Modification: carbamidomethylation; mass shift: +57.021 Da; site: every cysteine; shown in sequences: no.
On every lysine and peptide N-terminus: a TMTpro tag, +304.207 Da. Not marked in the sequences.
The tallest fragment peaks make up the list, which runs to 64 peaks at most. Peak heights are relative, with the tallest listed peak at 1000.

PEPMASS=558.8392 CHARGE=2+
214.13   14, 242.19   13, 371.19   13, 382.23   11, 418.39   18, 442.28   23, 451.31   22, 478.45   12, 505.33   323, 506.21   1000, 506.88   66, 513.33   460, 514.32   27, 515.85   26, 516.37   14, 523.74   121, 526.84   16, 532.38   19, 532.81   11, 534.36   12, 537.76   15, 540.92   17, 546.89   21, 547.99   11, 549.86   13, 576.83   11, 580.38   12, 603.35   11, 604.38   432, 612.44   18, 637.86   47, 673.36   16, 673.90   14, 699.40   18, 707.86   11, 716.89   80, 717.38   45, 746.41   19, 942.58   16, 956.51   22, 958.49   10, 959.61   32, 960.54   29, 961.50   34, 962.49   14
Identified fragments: 513.33 is y(5); 604.38 is b(3) +LAD; 514.32 is y(5) isotope
Suggested sequence: LADPAAVR
ID confidence: tentative
Alternative assignments: IADPAAVR (speculative)
Leucine and isoleucine cannot be told apart here.
Precursor neutral mass: 1115.664 Da

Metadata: Origin (species): Streptomyces formicae. The digestion used trypsin. These are CID spectra acquired on Orbitrap Eclipse. Low-resolution MS/MS; allow 0.5 m/z on fragment masses.